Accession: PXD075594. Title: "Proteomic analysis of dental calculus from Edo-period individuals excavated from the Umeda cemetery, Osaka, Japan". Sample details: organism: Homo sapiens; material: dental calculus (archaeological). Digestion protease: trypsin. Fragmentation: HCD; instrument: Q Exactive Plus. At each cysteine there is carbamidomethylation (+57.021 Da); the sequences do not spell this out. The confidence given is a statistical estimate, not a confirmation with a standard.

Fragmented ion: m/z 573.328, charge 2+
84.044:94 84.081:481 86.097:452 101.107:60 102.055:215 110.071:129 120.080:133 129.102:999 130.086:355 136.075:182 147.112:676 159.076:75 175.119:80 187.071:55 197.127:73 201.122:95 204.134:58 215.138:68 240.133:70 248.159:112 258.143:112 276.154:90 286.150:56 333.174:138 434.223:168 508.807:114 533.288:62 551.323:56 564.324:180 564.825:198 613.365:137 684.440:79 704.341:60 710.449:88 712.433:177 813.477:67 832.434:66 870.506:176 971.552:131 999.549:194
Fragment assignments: 147.112 y1 +K, 276.154 y2 +E, 333.174 y3 +G, 434.223 y4 +T, 533.288 y5 +V, 508.807 y9++, 286.150 b2 +ER, 613.365 b5 +LTI, 712.433 b6 +V, 813.477 b7 +T, 870.506 b8 +G, 999.549 b9 +E, 129.102 y1-H2O, 130.086 y1-NH3, 258.143 y2-H2O, 102.055 a1, 684.440 a6, 971.552 a9, 564.324 precursor-H2O++, 159.076 TG internal, 187.071 GE internal, 197.127 LT-H2O internal, 201.122 VT internal, 215.138 LT internal, 84.044 imm. E-H2O, 84.081 imm. K-NH3, 86.097 imm. L/I, 101.107 imm. K, 564.825 precursor-H2O++ isotope
Sequences that fit:
1. ERLTIVTGEK (secure)
Modifications: none; Molecular formula: C49H88N14O17; Monoisotopic mass: 1144.6452 Da; Share of listed intensity explained: 85%; Bond coverage: 7 of 9; Observed mass: 1144.641 Da